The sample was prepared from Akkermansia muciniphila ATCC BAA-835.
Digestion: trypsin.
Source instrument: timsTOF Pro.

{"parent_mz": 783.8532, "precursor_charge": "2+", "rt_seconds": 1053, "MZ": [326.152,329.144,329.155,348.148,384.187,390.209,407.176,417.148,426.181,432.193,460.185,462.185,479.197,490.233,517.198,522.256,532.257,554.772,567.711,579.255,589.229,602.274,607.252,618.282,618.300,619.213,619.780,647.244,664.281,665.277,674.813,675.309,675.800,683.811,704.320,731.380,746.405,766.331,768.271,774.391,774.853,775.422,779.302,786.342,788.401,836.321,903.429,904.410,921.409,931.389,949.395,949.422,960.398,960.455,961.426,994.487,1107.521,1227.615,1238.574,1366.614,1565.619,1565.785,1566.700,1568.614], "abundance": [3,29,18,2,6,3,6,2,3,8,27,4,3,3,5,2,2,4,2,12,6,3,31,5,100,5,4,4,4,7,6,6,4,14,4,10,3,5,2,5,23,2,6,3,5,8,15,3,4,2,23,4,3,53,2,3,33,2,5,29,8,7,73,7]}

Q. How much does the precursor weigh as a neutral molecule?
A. 1565.692 Da, found by subtracting 1.00728 from the m/z and multiplying the difference by 2.

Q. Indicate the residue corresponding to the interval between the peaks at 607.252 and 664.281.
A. The residue mass of glycine (G) is 57.021, which matches the gap of 57.029.

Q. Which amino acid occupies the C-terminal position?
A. Arginine [R].

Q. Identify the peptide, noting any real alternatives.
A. {"AEQMFGN(+0.98)GLPMNTR": 0.99}

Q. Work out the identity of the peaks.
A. 329.144 b3; 390.209 y3; 407.176 int(QMF); 432.193 a4; 460.185 b4; 579.255 a5; 607.252 b5; 618.300 y5; 619.780 y11^2+; 647.244 b6-17; 664.281 b6; 674.813 y12-18^2+; 675.309 y12-17^2+; 683.811 y12^2+; 731.380 y6; 774.853 precursor-18^2+; 779.302 b7; 788.401 y7; 836.321 b8; 903.429 y8; 921.409 a9; 931.389 b9-18; 949.422 b9; 960.455 y9; 1107.521 y10; 1238.574 y11; 1366.614 y12; 1566.700 precursor

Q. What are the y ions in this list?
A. y3, y5, y6, y7, y8, y9, y10, y11 and y12.

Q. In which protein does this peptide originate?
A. Phosphate acetyltransferase (Amuc_1428, B2UKX7), residues 97 to 110.